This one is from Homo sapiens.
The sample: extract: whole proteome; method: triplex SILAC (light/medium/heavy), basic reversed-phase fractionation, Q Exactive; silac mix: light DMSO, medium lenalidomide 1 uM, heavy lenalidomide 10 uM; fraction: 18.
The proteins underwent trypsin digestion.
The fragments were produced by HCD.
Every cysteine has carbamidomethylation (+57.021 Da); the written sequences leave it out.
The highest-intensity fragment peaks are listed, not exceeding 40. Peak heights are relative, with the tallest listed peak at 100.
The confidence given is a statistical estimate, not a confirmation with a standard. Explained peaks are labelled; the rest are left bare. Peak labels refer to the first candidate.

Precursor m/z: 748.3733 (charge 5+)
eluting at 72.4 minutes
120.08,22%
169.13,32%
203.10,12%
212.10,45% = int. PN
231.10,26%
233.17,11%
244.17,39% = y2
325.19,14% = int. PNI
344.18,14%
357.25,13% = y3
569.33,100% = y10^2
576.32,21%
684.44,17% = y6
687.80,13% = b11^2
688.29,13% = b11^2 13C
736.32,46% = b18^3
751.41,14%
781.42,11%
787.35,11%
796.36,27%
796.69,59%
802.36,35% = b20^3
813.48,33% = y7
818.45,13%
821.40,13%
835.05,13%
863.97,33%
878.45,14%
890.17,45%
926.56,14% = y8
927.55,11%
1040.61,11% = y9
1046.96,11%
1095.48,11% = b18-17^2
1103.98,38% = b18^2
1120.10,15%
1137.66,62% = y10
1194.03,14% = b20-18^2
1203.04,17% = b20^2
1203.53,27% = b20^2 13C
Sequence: RSQKEEDEQEDLTKDMEDPTPVPNIEEVVLPK (confidence 90%)
Matched intensity: 57%
Bond coverage: 10 of 31
Species: Homo sapiens
Residues whose order the peaks leave open: R1-D11, L12-D18, P19-T20, P21-V22, E27-V29, P31-K32